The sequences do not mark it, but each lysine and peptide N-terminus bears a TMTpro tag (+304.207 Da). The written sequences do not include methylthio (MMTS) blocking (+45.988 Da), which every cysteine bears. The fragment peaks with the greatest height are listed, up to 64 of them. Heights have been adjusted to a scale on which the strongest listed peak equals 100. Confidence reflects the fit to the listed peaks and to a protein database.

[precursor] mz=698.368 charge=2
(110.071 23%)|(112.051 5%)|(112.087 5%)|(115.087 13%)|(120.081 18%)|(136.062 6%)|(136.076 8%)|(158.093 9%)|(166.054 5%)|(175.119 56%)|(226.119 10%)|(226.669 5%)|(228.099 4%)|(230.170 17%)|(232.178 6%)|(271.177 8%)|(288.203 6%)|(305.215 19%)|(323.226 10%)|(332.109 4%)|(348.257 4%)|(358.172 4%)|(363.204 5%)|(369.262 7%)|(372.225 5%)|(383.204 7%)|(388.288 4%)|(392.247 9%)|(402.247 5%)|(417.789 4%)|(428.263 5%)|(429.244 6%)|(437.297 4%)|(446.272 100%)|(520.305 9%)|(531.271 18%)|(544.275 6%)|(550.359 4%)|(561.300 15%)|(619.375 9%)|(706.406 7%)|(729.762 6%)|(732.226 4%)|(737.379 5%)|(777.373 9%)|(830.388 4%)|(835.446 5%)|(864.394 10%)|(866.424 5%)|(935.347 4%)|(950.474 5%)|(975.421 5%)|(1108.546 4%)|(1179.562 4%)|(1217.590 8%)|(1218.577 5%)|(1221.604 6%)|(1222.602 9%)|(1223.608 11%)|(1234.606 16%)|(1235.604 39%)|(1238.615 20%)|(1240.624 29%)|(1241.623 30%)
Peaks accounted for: {"y1": 175.119, "y2": 288.203, "y4": 446.272, "y5": 561.300, "y7": 777.373, "b1": 392.247, "b2": 520.305, "b3": 619.375, "b4": 706.406, "b5": 835.446, "b6": 950.474, "b8": 1108.546, "y1-NH3": 158.093, "y2-NH3": 271.177, "y3-NH3": 372.225, "y4-H2O": 428.263, "y4-NH3": 429.244, "y5-NH3": 544.275, "SED internal": 332.109, "immonium R-NH3": 112.087, "intact tag": 305.215}
Peptide call: SQVSEDGTLR
Match probability: 99%
Mods: only the fixed ones; Monoisotopic mass: 1394.7326 Da; Bond coverage: 8 of 9; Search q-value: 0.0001; Protein's organism: Homo sapiens; Neutral mass: 1394.721 Da

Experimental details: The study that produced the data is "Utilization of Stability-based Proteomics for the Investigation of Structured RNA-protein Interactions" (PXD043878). The sample was sourced from Homo sapiens. Experimental condition: strain: LNCaP; material: nuclear lysate. The peptides result from digestion with trypsin. Mass spectrometer: Orbitrap Exploris 480. Fragmentation method: HCD.